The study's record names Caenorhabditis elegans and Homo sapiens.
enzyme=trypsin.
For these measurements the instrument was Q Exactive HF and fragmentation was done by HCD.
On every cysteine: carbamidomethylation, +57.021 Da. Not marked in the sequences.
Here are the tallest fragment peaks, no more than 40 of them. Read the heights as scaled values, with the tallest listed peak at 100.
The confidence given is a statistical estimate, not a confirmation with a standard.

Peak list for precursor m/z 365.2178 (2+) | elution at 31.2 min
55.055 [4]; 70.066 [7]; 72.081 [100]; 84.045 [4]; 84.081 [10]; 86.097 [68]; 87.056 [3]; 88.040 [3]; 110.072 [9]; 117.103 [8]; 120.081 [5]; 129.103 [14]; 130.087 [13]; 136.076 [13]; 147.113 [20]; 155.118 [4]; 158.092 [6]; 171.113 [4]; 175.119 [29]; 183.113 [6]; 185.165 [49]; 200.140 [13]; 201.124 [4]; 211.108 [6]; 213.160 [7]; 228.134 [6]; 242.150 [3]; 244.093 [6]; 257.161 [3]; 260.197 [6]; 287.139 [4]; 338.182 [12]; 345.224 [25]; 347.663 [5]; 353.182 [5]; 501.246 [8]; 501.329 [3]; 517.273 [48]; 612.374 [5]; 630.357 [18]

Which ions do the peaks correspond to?
y1 = 175.12; y3 = 345.22; y5 = 517.27; y6 = 630.36; b2 = 213.16; y1-NH3 = 158.09; y2-NH3 = 257.16; a2 = 185.17; int(LG) = 171.11; int(GDA) = 244.09; immonium V = 72.08; immonium L/I = 86.10; immonium D = 88.04

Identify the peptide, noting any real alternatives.
VLGDAVR, probability 0.90

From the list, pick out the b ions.
b2.

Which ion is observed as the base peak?
The peak at m/z 72.081 comes from immonium V, that is, the immonium ion of valine.